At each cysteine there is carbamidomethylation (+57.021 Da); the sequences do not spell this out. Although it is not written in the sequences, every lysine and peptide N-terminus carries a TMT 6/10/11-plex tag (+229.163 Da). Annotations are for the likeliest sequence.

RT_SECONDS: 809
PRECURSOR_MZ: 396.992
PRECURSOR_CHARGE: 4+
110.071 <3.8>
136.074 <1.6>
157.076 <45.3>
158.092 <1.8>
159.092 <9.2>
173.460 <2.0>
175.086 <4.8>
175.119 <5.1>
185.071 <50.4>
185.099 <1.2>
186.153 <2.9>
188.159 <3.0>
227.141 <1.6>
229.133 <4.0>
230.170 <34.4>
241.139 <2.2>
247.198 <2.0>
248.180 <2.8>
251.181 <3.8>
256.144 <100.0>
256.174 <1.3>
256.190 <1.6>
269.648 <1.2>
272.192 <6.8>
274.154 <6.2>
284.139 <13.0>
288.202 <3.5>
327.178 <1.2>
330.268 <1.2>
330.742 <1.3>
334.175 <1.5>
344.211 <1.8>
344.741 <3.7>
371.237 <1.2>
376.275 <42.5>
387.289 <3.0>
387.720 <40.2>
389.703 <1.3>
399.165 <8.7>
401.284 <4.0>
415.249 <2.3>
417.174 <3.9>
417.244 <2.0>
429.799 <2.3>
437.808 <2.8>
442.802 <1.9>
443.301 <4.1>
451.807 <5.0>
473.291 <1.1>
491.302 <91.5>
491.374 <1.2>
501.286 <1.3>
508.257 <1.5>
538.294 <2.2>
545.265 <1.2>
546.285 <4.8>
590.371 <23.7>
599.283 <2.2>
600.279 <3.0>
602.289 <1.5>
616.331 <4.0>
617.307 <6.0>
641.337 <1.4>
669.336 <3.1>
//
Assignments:
* 175.119 = y1 +R
* 288.202 = y2 +L
* 417.244 = y3 +E
* 546.285 = y4 +E
* 344.741 = b2(2+) +TK
* 401.284 = b3(2+) +L
* 451.807 = b4(2+) +T
* 158.092 = y1-17
* 442.802 = b4-18(2+)
* 110.071 = H immonium
* 230.170 = whole tag
Best candidate: TKLTHEELR, fairly confident
PTMs: only the fixed ones
Molecular formula: C64[13C]8H123N17[15N]2O20
Matched intensity: 12%
Backbone bonds with an ion: 7 of 8
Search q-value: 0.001

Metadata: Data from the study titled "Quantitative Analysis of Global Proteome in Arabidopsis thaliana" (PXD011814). Organism(s): Arabidopsis thaliana. Sample conditions: material: seedling. Digestion protease: trypsin. Run on Q Exactive, fragmented with HCD.